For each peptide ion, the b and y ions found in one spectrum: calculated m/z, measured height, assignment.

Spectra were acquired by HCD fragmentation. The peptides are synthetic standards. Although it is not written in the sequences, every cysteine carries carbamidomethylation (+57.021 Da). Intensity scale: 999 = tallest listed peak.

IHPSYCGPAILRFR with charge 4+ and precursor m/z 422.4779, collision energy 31
175.119 90 y1+
251.150 320 b2+
291.520 90 y7+++
296.190 10 y4++
322.187 20 y2+
348.203 10 b3+
352.732 50 y5++
363.871 10 y9+++
388.250 150 y6++
435.235 100 b4+
436.777 579 y7++
465.288 999 y8++
479.587 10 y12+++
545.303 370 y9++
591.373 30 y4+
598.298 60 b5+
626.835 20 y10++
670.351 50 y11++
704.457 10 y5+
775.494 20 y6+

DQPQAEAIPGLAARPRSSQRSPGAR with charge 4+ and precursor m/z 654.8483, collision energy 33
175.119 160 y1+
244.093 280 b2+
341.146 20 b3+
400.230 30 y4+
487.262 20 y5+
499.610 20 y14+++
556.312 20 y16+++
588.663 519 y17+++
599.824 40 y11++
626.357 160 y18+++
650.036 330 y19+++
693.051 450 y20+++
716.730 999 y21+++
739.721 110 b21+++
748.911 30 y14++
758.399 40 b15++
759.416 290 y22+++
772.072 30 b22+++
791.767 709 y23+++
836.450 20 b16++
858.454 50 y8+
882.490 250 y17++
1074.591 30 y21++

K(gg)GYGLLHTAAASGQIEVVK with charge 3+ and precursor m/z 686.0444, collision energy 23
147.113 300 y1+
246.181 190 y2+
300.167 200 b2+
345.250 120 y3+
442.243 599 b7++
463.230 180 b3+
492.767 629 b8++
528.285 919 b9++
563.804 999 b10++
599.322 799 b11++
633.336 130 b5+
642.838 430 b12++
655.857 240 y13++
712.399 90 y14++
735.378 360 b14++
746.420 300 b6+
772.456 490 y7+
791.920 140 b15++
797.452 509 y16++
856.442 350 b16++
859.488 709 y8+
878.983 539 y17++
883.478 180 b7+
905.976 380 b17++
907.494 470 y18++
930.525 609 y9+
955.510 210 b18++
1001.563 729 y10+
1072.600 559 y11+
1173.647 420 y12+

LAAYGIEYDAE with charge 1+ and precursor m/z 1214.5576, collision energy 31
148.060 100 y1+
185.128 400 b2+
219.098 170 y2+
256.166 639 b3+
334.124 80 y3+
476.250 999 b5+
497.188 220 y4+
589.334 250 b6+
718.377 230 b7+
881.440 60 b8+
996.467 100 b9+

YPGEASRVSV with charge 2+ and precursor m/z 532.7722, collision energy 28
205.118 20 y2+
261.123 70 b2+
318.145 20 b3+
430.717 10 b8++
447.187 30 b4+
451.241 999 y9++
474.233 30 b9++
547.320 50 y5+
618.357 130 y6+
747.400 50 y7+
804.421 360 y8+
901.474 110 y9+

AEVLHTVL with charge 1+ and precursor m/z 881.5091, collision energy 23
469.277 400 y4+
550.298 519 b5+
582.361 110 y5+
651.346 819 b6+
681.429 100 y6+
750.414 999 b7+

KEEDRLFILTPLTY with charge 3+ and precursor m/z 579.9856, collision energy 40
182.081 999 y1+
283.129 470 y2+
459.738 220 b7++
493.266 40 y4+
516.280 310 b8++
572.822 220 b9++
623.346 150 b10++
658.315 30 b5+
671.872 80 b11++
771.400 30 b6+
918.468 130 b7+
1031.552 160 b8+
1144.636 100 b9+
1245.684 110 b10+

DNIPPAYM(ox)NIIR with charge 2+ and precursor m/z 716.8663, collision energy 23
230.077 150 b2+
343.161 60 b3+
545.789 999 y9++
602.331 30 y10++
993.519 60 y8+
1090.571 210 y9+

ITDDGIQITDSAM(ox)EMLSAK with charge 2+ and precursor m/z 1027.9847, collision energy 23
305.182 500 y3+
502.214 333 b5+
615.298 666 b6+
743.357 500 b7+
856.441 666 b8+
983.454 333 y9+
1098.481 333 y10+
1199.528 999 y11+
1312.612 500 y12+
1440.671 500 y13+

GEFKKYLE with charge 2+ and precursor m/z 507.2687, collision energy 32
148.060 759 y1+
187.071 629 b2+
261.145 300 y2+
334.140 70 b3+
340.703 120 y5++
377.200 80 b6++
414.237 999 y6++
424.208 50 y3+
433.742 250 b7++
462.235 50 b4+
478.758 60 y7++
552.303 460 y4+
590.330 160 b5+
680.398 999 y5+
753.393 410 b6+
827.466 509 y6+
866.477 210 b7+

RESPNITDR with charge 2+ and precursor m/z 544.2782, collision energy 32
175.119 999 y1+
286.151 80 b2+
358.190 30 y6++
373.183 120 b3+
391.194 70 y3+
399.709 40 b7++
584.279 260 b5+
697.363 240 b6+
715.373 230 y6+
798.410 90 b7+
802.405 300 y7+
913.437 889 b8+
931.448 380 y8+

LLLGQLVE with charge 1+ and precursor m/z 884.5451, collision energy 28
148.060 23 y1+
227.175 453 b2+
247.129 81 y2+
340.259 314 b3+
360.213 105 y3+
397.281 116 b4+
488.271 105 y4+
525.340 999 b5+
545.293 70 y5+
638.424 825 b6+
658.377 174 y6+
737.492 349 b7+
771.461 35 y7+

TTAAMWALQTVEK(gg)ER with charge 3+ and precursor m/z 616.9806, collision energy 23
203.103 330 b2+
274.140 50 b3+
304.162 40 y2+
338.175 10 y4++
345.177 90 b4+
387.709 40 y5++
438.233 60 y6++
476.217 50 b5+
502.262 80 y7++
546.299 90 y3+
558.804 70 y8++
594.323 90 y9++
662.297 40 b6+
675.342 250 y4+
687.362 330 y10++
733.334 80 b7+
752.882 270 y11++
774.410 140 y5+
788.401 310 y12++
823.920 999 y13++
846.418 30 b8+
874.443 90 y14++
875.458 250 y6+
974.476 20 b9+
1003.517 140 y7+
1075.524 20 b10+
1116.601 60 y8+
1187.638 40 y9+